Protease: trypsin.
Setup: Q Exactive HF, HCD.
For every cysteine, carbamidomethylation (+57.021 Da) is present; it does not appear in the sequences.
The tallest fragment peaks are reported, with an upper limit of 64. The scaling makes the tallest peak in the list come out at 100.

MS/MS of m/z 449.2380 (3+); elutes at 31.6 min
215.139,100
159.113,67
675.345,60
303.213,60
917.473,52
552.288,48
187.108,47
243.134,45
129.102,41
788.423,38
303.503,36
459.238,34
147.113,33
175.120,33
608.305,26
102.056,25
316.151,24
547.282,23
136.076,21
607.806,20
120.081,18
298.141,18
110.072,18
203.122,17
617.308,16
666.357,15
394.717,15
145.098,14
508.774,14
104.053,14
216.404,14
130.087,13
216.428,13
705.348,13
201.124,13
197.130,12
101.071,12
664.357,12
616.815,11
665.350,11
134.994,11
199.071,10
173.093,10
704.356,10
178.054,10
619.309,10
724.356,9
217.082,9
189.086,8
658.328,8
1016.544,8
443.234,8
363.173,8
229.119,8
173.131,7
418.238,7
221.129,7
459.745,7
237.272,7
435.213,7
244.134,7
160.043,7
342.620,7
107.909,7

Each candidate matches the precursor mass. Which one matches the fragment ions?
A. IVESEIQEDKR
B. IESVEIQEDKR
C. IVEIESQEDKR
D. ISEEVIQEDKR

Answer: B

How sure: very high, 99%
Labelled peaks:
| m/z | ion |
|---|---|
| 101.071 | immonium Q |
| 102.056 | immonium E |
| 159.113 | SV-CO internal |
| 175.120 | y1 |
| 187.108 | SV internal |
| 189.086 | ES-CO internal |
| 199.071 | ES-H2O internal |
| 201.124 | VE-CO internal |
| 215.139 | a2 |
| 217.082 | ES internal |
| 229.119 | VE internal |
| 243.134 | b2 |
| 298.141 | ESV-H2O internal |
| 303.213 | y2 |
| 316.151 | ESV internal |
| 394.717 | y6²⁺ |
| 418.238 | y3 |
| 443.234 | precursor-H2O³⁺ |
| 459.238 | y7²⁺ |
| 508.774 | y8²⁺ |
| 547.282 | y4 |
| 552.288 | y9²⁺ |
| 607.806 | y10-H2O²⁺ |
| 608.305 | y10-NH3²⁺ |
| 616.815 | y10²⁺ |
| 658.328 | y5-NH3 |
| 675.345 | y5 |
| 788.423 | y6 |
| 917.473 | y7 |
| 1016.544 | y8 |